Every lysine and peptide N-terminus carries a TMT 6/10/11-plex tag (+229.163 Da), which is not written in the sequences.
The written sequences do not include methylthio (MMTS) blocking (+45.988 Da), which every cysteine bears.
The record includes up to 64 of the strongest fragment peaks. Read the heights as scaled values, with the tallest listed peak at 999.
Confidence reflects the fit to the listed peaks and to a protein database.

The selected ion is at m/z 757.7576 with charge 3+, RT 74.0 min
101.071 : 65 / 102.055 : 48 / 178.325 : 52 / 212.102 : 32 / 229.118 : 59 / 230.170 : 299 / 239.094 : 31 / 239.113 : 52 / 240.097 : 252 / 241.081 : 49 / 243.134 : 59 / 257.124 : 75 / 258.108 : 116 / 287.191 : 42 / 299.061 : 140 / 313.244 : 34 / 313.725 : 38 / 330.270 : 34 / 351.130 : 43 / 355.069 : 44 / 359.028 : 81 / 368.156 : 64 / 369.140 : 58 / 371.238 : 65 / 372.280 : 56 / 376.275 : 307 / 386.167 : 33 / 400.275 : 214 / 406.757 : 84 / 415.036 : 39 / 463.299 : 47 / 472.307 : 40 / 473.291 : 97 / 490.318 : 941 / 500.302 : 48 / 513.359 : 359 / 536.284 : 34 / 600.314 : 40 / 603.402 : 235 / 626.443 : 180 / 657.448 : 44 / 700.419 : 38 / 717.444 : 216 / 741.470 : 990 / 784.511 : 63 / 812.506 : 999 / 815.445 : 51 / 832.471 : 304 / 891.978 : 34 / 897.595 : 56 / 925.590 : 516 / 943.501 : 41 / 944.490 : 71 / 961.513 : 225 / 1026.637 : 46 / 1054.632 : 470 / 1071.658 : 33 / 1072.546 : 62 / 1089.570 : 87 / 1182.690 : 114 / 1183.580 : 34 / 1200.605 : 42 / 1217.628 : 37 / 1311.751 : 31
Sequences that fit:
  GIILDALEQQEDNINK (near certain)
PTMs: only the fixed ones
Theoretical neutral mass: 2270.2524 Da
Precursor mass error: -0.6 ppm
Bond coverage: 15 of 15
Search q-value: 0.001
Taxon: Mus musculus
Neutral mass: 2270.251 Da
Peak identities:
101.071  Imm-Q
102.055  Imm-E
229.118  internal LD
230.170  tag ion
240.097  internal EQ-H2O
243.134  internal LE
257.124  internal QQ
258.108  internal EQ
287.191  b1
368.156  internal EQQ-H2O
372.280  a2
376.275  y1
386.167  internal EQQ
400.275  b2
472.307  y2-H2O
473.291  y2-NH3
490.318  y2
513.359  b3
536.284  y7-H2O++
600.314  y8-H2O++
603.402  y3
626.443  b4
700.419  y4-NH3
717.444  y4
741.470  b5
784.511  a6
812.506  b6
815.445  y5-NH3
832.471  y5
897.595  a7
925.590  b7
943.501  y6-H2O
944.490  y6-NH3
961.513  y6
1026.637  a8
1054.632  b8
1072.546  y7-NH3
1089.570  y7
1182.690  b9
1200.605  y8-NH3
1217.628  y8

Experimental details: The sample derives from Mus musculus. Recorded for this sample: strain: C57BL/6J; material: quadriceps muscle; extract: TiO2 phosphopeptide enrichment (acetyl-lysine flow-through); sex: female; mixed groups: young, aged, aged + Corylin, pooled reference. Protein digestion was performed with trypsin. Analysis was carried out on Orbitrap Fusion Lumos.